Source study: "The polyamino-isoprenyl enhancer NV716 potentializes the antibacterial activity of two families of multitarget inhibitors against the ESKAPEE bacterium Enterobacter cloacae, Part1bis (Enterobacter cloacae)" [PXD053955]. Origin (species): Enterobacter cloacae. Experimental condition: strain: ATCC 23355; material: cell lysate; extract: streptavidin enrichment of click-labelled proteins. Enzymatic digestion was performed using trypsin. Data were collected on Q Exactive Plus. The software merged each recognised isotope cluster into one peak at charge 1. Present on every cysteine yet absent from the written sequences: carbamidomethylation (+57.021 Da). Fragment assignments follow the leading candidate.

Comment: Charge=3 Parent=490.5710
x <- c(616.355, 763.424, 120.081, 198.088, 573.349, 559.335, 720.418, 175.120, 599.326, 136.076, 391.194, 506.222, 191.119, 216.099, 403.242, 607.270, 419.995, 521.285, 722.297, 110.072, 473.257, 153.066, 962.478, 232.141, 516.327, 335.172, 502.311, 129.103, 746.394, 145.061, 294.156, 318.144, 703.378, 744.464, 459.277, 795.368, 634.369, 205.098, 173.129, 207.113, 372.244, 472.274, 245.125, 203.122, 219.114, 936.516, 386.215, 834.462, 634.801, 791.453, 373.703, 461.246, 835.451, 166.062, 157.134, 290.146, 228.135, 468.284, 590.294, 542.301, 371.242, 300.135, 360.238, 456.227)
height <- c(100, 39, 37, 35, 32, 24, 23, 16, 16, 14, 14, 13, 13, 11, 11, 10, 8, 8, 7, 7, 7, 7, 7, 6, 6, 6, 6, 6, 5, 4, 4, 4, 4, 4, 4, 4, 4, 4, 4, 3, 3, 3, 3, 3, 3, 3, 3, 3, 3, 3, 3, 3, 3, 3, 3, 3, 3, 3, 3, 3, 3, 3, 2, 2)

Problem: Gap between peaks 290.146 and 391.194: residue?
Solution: Difference 101.048, in line with threonine (T) (residue mass 101.048).

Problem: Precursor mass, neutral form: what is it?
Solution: The neutral mass is 1468.691 Da, from (m/z − 1.00728) × 3.

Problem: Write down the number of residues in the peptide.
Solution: Residue count: 13.

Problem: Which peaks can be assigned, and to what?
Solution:
* 175.120 = y1
* 290.146 = y2
* 391.194 = y3
* 506.222 = y4
* 607.270 = y5
* 722.297 = y6
* 294.156 = b3
* 521.285 = b5
* 634.369 = b6
* 616.355 = b6-H2O
* 129.103 = a2
* 110.072 = H immonium

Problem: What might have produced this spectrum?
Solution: VGHLNLNDTDTDR
How sure: firm, 99%